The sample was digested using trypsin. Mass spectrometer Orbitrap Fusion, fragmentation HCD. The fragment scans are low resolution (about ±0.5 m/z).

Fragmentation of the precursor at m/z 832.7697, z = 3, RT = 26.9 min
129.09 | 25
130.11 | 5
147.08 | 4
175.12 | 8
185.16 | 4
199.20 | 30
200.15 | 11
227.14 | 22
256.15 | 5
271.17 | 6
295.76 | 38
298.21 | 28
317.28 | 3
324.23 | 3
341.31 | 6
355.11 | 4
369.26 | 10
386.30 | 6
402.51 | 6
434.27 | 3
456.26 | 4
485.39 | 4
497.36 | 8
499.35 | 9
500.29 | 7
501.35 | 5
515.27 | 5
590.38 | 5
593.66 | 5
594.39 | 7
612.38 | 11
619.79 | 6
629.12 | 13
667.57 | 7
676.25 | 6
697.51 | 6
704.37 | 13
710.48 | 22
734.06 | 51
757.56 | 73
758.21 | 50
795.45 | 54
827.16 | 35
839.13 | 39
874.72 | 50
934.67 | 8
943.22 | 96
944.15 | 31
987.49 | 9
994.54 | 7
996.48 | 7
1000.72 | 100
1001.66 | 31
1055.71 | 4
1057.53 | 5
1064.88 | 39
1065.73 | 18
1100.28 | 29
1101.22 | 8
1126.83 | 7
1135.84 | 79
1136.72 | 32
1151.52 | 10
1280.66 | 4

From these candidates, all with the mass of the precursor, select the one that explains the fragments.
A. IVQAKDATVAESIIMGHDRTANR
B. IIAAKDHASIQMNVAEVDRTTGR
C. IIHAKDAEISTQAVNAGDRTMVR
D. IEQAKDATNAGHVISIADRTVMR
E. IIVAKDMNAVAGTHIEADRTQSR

B
b and y ions that find a matching peak: 7 for A, 19 for B, 6 for C, 2 for D and 7 for E.

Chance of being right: 99%
Matched peaks: y18^2 (1000.72) | y17^2 (943.22) | y21^2 (1135.84) | y21^3 (757.56) | y14^2 (795.45) | y20^3 (734.06) | y16^2 (874.72) | y15^2 (839.13) | y19^2 (1064.88) | y5^2 (295.76) | p-18^3 (827.16) | a2 (199.20) | y20^2 (1100.28) | b3 (298.21) | y19^3 (710.48) | b2 (227.14) | y17^3 (629.12) | y19-18^3 or y19-17^3 (704.37) | b6 (612.38) | b4 (369.26) | y9-17 (987.49) | y1 (175.12) | b5 (497.36) | b6-18 (594.39) | y18^3 (667.57) | b13^2 (697.51) | y5 (590.38) | y19-18^2 (1055.71) | y4 (434.27)